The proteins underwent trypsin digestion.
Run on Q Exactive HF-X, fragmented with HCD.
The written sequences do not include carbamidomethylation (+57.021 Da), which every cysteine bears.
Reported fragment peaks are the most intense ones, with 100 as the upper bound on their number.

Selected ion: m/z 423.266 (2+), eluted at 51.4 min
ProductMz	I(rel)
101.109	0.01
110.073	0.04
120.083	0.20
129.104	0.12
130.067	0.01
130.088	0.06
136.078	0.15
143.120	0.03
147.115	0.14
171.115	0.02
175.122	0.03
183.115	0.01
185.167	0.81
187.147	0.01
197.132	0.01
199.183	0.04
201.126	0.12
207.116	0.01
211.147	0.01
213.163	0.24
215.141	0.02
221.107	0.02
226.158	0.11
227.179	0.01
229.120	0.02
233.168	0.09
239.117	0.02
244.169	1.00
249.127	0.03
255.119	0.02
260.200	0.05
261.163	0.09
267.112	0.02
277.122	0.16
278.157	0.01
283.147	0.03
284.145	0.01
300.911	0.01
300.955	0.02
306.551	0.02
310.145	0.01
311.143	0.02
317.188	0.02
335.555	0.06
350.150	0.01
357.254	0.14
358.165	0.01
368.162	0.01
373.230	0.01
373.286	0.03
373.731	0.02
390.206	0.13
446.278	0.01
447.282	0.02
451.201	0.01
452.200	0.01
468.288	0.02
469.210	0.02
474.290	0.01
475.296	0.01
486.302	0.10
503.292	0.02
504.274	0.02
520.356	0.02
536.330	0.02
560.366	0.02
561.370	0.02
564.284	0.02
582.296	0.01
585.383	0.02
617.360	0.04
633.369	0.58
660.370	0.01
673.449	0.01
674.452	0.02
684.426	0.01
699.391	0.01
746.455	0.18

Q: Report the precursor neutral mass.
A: 844.517 Da = 2 × (m/z − 1.00728).

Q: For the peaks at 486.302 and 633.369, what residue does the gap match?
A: Observed difference: 147.067. Matching residue: phenylalanine (F). Residue mass: 147.068.

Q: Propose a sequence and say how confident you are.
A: VLFEIPK, near certain, 99%

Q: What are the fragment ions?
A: immonium K (101.109), immonium F (120.083), y1-H2O+ (129.104), y1-NH3+ (130.088), y1+ (147.115), a2+ (185.167), int(IP) (211.147), b2+ (213.163), y2-H2O+ (226.158), int(LF-CO) (233.168), y2+ (244.169), int(FE-CO) (249.127), int(LF) (261.163), int(FE) (277.122), y5++ (317.188), y3+ (357.254), y6++ (373.731), int(LFE) (390.206), y4-H2O+ (468.288), y4+ (486.302), int(LFEI) (503.292), y5+ (633.369), y6+ (746.455)

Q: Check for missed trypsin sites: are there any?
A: No.

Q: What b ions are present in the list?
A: b2.

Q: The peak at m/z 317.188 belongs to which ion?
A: Identity of m/z 317.188: y5++ - the last 5 residues (FEIPK), charge 2+.